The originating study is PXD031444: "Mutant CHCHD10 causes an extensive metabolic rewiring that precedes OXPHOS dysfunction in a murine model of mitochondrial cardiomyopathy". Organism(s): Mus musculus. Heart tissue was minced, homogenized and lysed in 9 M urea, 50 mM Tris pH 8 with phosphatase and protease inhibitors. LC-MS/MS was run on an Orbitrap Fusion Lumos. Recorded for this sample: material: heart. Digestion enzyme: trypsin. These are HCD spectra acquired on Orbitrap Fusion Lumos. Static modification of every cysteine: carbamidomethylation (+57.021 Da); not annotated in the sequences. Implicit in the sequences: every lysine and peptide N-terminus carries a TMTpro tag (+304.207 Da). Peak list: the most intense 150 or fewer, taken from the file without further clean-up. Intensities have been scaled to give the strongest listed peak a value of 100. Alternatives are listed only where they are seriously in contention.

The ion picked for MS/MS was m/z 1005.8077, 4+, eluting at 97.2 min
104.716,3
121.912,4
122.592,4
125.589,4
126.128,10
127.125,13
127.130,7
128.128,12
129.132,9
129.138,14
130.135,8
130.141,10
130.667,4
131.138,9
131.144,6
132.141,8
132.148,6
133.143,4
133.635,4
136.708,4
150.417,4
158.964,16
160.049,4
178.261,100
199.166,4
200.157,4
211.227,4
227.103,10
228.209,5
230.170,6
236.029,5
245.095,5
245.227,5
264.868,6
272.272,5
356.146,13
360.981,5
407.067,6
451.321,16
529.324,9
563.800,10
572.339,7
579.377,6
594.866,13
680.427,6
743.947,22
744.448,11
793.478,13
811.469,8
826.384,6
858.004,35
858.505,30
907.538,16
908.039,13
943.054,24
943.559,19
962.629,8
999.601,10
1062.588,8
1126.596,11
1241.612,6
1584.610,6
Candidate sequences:
- KGPAPELQGVEVALAPEELELDPM(ox)AMTQK	fairly high
PTMs: oxidation on M24
Calculated mass: 4019.1781 Da
Matched intensity: 65%
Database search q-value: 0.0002
Taxon: Mus musculus
Assigned peaks: y1 at 451.321, y2 at 579.377, y3 at 680.427, y4 at 811.469, y7 at 1126.596, y7++ at 563.800, y8 at 1241.612, b4 at 962.629, b6++ at 594.866, b9++ at 743.947, b10++ at 793.478, b11++ at 858.004, b12++ at 907.538, b13++ at 943.054, b14++ at 999.601, y7-CH4SO at 1062.588, internal PE at 227.103, internal PM(ox) at 245.095, internal PEE at 356.146, tag reporter at 126.128, tag reporter at 127.125, tag reporter at 127.130, tag reporter at 128.128, tag reporter at 129.132, tag reporter at 129.138, tag reporter at 130.135, tag reporter at 130.141, tag reporter at 131.138, tag reporter at 131.144, tag reporter at 132.141, tag reporter at 132.148, tag reporter at 133.143, b9++ isotope at 744.448, b11++ isotope at 858.505, b12++ isotope at 908.039, b13++ isotope at 943.559